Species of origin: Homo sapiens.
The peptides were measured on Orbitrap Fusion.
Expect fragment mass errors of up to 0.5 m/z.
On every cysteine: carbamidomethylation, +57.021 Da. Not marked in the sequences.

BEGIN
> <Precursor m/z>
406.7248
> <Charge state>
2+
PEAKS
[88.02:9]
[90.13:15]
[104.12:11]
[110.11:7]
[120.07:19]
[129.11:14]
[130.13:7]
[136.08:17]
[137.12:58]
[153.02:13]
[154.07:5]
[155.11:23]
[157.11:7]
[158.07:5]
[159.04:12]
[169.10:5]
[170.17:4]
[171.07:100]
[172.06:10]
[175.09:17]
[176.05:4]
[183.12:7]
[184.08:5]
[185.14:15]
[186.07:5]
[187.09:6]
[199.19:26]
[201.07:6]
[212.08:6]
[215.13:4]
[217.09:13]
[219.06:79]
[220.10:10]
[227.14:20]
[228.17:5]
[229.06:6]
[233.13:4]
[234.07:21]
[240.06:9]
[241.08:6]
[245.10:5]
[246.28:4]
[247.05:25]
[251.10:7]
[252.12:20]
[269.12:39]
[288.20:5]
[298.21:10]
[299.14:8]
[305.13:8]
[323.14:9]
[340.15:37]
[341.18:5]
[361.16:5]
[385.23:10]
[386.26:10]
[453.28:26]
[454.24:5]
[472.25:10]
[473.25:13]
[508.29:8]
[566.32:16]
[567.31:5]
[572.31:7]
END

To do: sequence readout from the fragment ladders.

The precursor at m/z 406.7248, charge 2+, has a neutral mass of 811.435 Da.

y ladder from the C-terminus, baseline water + proton = 19.018:
y(n) 155.11: +136.09 = a gap, not read here
y(n) 269.12: +114.01 = N
y(n) 340.15: +71.03 = A
y(n) 453.28: +113.13 = L/I
y(n) 566.32: +113.04 = L/I
Step from the last y ion to MH+: 246.12 = perhaps D + M, or F + V, or M(+15.99) + V (order unknown)

b series (read from the N-terminus; start 1.007, a proton):
b2 247.05: +246.04 = perhaps D + M, or F + V, or M(+15.99) + V (order unknown)
b4 473.25: +226.20 = perhaps E + P, or L/I + L/I (order unknown)
Last b ion to MH+ minus water: 321.18 = a gap, not read here

From these steps alone: <246.04>LLAN<136.09>. Any L could be I.

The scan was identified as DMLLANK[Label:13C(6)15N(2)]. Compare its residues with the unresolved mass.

Gap 246.04 -> DM (246.067)
Gap 136.09 -> K[Label:13C(6)15N(2)] (136.109)
Whole peptide: calculated 811.435 Da, measured 811.435.

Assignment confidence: 0.99
Fragment ions:
ion	m/z
a2+	219.06
y1-H2O+	137.12
y2+	269.12
y3+	340.15
y4+	453.28
b2+	247.05
y1+	155.11
y2-NH3+	252.12
y4++	227.14
y5+	566.32
b4+	473.25
Imm-M	104.12
y3-NH3+	323.14
a1+	88.02
y2-H2O+	251.10
b2-H2O+	229.06
y5+ isotope	567.31
y4+ isotope	454.24